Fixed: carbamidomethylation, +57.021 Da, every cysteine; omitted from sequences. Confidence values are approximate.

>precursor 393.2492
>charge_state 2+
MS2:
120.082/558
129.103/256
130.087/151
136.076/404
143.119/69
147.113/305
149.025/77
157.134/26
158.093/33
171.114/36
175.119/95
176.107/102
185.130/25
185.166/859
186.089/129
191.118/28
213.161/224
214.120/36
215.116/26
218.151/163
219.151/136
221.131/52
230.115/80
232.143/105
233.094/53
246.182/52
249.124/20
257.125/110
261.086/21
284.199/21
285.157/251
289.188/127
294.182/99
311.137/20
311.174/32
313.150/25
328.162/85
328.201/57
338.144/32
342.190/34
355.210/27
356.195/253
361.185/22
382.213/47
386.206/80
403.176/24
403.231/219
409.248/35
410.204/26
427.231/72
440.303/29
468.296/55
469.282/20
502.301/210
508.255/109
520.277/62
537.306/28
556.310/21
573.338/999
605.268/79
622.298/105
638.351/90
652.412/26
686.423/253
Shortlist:
1. VLAVNAAK	99%
Calculated monoisotopic mass: 784.4807 Da
Observed mass: 784.484 Da
Fragment matches: y6 573.34; a2 185.17; y1 147.11; y1-H2O 129.10; int(AVNA) 356.20; y7 686.42; int(AVN) 285.16; b2 213.16; y4 403.23; y5 502.30; y2 218.15; y1-NH3 130.09; int(NA) 186.09; y3 289.19; int(NAA) 257.13; y4-NH3 386.21; int(AV-CO) 143.12; int(VN) 214.12; int(AV) 171.11; int(NA-CO) 158.09; int(LA-CO) 157.13; int(LA) 185.13; b3 284.20; y6-NH3 556.31

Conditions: Sample origin: Arabidopsis thaliana. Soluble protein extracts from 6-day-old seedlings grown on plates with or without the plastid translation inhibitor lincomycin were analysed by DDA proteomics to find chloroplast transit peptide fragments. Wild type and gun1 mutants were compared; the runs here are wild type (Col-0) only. The sample: strain: Col-0; genotype: wild type; material: seedlings (cotyledons); treatment: none (no lincomycin); time: 6 days after sowing; extract: soluble protein fraction. Proteins were digested with trypsin. MS/MS acquired on Q Exactive.